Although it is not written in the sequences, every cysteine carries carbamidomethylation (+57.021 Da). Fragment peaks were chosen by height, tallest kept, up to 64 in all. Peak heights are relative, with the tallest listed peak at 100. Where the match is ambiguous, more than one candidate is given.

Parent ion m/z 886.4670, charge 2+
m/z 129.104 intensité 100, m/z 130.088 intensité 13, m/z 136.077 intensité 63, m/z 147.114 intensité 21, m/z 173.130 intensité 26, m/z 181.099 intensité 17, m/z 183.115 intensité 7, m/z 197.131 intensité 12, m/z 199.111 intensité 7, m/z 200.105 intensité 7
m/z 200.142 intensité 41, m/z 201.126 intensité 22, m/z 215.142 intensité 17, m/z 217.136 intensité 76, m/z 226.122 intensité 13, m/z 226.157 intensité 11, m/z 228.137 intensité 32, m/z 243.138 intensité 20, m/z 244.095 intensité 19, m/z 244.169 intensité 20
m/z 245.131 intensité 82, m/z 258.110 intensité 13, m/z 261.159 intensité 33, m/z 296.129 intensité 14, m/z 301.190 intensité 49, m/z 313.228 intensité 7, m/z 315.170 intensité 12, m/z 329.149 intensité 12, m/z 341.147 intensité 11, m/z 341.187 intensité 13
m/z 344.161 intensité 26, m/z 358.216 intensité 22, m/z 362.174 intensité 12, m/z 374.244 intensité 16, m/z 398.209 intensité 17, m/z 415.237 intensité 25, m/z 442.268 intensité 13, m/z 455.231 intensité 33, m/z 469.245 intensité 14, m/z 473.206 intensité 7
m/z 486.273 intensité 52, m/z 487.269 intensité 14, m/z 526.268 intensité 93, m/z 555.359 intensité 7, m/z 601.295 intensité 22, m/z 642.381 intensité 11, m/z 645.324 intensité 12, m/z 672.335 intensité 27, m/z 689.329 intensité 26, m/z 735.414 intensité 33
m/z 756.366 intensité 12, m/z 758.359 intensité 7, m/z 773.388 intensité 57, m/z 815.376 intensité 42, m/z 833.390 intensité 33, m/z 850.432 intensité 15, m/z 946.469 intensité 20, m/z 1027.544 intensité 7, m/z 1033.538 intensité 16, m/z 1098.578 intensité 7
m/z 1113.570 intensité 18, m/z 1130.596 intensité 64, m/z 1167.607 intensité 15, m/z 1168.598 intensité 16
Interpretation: unassigned
Measured neutral mass: 1770.919 Da

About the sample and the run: The sample was taken from Borreliella burgdorferi. Sample conditions: strain: B31; time: stationary phase; method: Q Exactive.